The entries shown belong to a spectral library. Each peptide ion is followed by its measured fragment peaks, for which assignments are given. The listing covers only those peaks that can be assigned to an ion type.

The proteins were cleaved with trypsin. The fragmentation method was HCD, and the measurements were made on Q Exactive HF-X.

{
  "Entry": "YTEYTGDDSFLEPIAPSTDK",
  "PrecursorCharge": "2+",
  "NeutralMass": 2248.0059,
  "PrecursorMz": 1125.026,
  "mz": [120.083, 136.078, 147.115, 231.100, 237.127, 247.111, 262.143, 265.122, 363.191, 376.155, 389.138, 394.166, 401.172, 450.228, 495.215, 547.279, 557.230, 618.318, 640.265, 658.281, 828.457, 939.488, 957.502, 1070.586, 1161.447, 1217.659, 1304.691, 1403.582, 1419.710, 1534.756, 1591.770, 1692.817],
  "height": [49, 102, 43, 36, 82, 198, 37, 145, 38, 230, 27, 224, 57, 37, 29, 1000, 46, 435, 39, 38, 944, 60, 186, 149, 29, 91, 92, 29, 57, 41, 154, 100],
  "label": ["imm. F", "imm. Y", "y1", "int TE", "a2", "b2-H2O", "y2", "b2", "y3", "b3-H2O", "int TGDD", "b3", "int PSTD", "y4", "int TEYT", "y5", "b4", "y6", "b5-H2O", "b5", "y8", "y9-H2O", "y9", "y10", "b10-H2O", "y11", "y12", "b12-H2O", "y13", "y14", "y15", "y16"]
}
Assignment confidence: secure

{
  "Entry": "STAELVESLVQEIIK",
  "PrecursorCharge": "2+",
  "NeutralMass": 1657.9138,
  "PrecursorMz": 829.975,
  "mz": [129.104, 130.088, 147.115, 161.094, 171.079, 173.094, 185.167, 189.090, 201.090, 213.163, 242.117, 258.113, 260.128, 260.200, 302.139, 314.175, 342.206, 357.181, 361.177, 371.157, 373.285, 389.172, 415.223, 429.239, 470.266, 474.262, 484.245, 502.257, 502.332, 573.334, 583.315, 601.326, 630.391, 729.460, 842.546, 929.578, 1040.616, 1058.622, 1157.692, 1270.776, 1399.820],
  "height": [53, 77, 215, 89, 240, 84, 47, 142, 344, 49, 480, 49, 149, 195, 101, 335, 55, 52, 136, 213, 123, 647, 58, 46, 75, 155, 272, 395, 176, 48, 98, 166, 266, 390, 186, 542, 80, 1000, 679, 273, 87],
  "label": ["y1-H2O", "y1-NH3", "y1", "a2", "b2-H2O", "int TA", "int LV-CO", "b2", "int AE", "int LV", "b3-H2O", "int QE", "b3", "y2", "int TAE", "int AEL", "int ELV", "int VQE", "a4", "b4-H2O", "y3", "b4", "int TAEL", "int LVES", "int LVQE", "a5", "b5-H2O", "b5", "y4", "a6", "b6-H2O", "b6", "y5", "y6", "y7", "y8", "y9-H2O", "y9", "y10", "y11", "y12"]
}
Assignment confidence: secure

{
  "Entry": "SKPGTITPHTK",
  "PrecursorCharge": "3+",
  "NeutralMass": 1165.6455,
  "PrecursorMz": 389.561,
  "mz": [110.073, 127.089, 129.104, 130.088, 147.115, 155.084, 187.147, 198.126, 199.110, 215.142, 216.137, 230.153, 235.122, 238.123, 239.118, 241.645, 248.164, 256.133, 317.851, 336.172, 367.212, 369.218, 385.225, 453.252, 454.240, 464.273, 467.268, 470.267, 471.261, 476.274, 482.279, 565.315, 566.333, 567.326, 583.329, 584.345, 696.410, 797.461, 836.470, 854.484],
  "height": [59, 44, 1000, 20, 39, 105, 28, 68, 35, 24, 156, 24, 169, 56, 38, 49, 95, 111, 55, 42, 60, 37, 133, 50, 48, 71, 187, 20, 59, 158, 337, 48, 28, 23, 131, 58, 34, 68, 43, 135],
  "label": ["imm. H", "int PG-CO", "y1-H2O", "y1-NH3", "y1", "int PG", "int TI-CO", "b2-H2O", "b2-NH3", "int TI", "b2", "y2-H2O", "int PH", "int PGT-H2O", "int HT", "y4++", "y2", "int PGT", "y9+++", "int TPH", "y3-H2O", "int PGTI", "y3", "b5-H2O", "b5-NH3", "y4-H2O", "y9-H2O++", "int PGTIT", "b5", "y9++", "y4", "y5-H2O", "b6-H2O", "b6-NH3", "y5", "b6", "y6", "y7", "y8-H2O", "y8"]
}
Assignment confidence: secure

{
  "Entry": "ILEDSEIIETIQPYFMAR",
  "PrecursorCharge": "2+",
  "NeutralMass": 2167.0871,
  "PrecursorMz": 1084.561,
  "mz": [101.073, 120.083, 136.077, 175.121, 199.183, 227.179, 243.136, 330.171, 356.222, 358.167, 377.199, 443.256, 445.197, 461.158, 471.254, 540.277, 558.283, 669.311, 687.328, 782.402, 784.391, 800.414, 912.450, 1025.539, 1126.582, 1255.632, 1368.714, 1481.810],
  "height": [92, 120, 117, 146, 247, 286, 131, 126, 133, 108, 165, 102, 213, 105, 158, 97, 217, 264, 653, 128, 1000, 446, 749, 297, 582, 808, 804, 210],
  "label": ["imm. Q", "imm. F", "imm. Y", "y1", "a2", "b2", "int LE", "int SEI", "b3", "int LED", "y3", "a4", "int LEDS", "int EDSE", "b4", "b5-H2O", "b5", "b6-H2O", "b6", "b7-H2O", "y6", "b7", "y7", "y8", "y9", "y10", "y11", "y12"]
}
Assignment confidence: secure

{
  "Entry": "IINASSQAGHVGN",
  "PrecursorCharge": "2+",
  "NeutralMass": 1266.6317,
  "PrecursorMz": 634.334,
  "mz": [199.183, 227.179, 341.223, 412.260, 426.212, 483.237, 554.278, 769.370, 856.406, 927.441, 1024.459, 1041.486],
  "height": [1000, 378, 264, 72, 80, 156, 147, 204, 344, 200, 130, 554],
  "label": ["a2", "b2", "b3", "b4", "y4", "y5", "y6", "y8", "y9", "y10", "y11-NH3", "y11"]
}
Assignment confidence: secure